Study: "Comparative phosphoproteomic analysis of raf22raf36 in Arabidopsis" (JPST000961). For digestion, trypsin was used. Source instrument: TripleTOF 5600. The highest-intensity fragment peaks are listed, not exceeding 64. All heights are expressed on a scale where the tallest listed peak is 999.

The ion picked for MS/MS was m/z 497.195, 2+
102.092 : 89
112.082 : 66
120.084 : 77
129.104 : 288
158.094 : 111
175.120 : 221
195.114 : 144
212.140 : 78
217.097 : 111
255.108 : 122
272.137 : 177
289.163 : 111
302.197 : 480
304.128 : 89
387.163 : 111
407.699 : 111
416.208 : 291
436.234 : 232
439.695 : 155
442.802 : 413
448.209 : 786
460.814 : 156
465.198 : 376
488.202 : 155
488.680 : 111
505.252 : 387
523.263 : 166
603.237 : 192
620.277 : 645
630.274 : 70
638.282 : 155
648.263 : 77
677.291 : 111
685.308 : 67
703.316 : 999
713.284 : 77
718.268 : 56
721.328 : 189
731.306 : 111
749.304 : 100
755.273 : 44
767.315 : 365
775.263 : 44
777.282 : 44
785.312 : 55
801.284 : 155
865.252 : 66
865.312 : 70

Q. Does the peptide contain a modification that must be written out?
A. Yes. What should be reported: oxidation on M2 and phosphorylation on S4.

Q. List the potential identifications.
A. KM(ox)DS(ph)FNR (confidence 99%)

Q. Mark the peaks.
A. parent-H3PO4++ 448.209 | y5-H3PO4 620.277 | y4-H3PO4 505.252 | parent-CH4SO++ 465.198 | y6-H3PO4 767.315 | y3 436.234 | y1 175.120 | y4 603.237 | y2-NH3 272.137 | parent-H2O++ 488.202 | b6-H2O 801.284 | parent-NH3++ 488.680 | y1-NH3 158.094 | y2 289.163 | b5-H3PO4++ 304.128 | b2-CH4SO 212.140 | immonium F 120.084 | y6 865.312 | y5 718.268

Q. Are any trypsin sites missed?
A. 1; cleavage was missed after K1.

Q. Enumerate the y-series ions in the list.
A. y1, y2, y3, y4, y5 and y6.

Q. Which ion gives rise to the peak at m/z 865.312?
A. m/z: 865.312 | Ion: y6 | Description: the last 6 residues (MDSFNR), charge 1+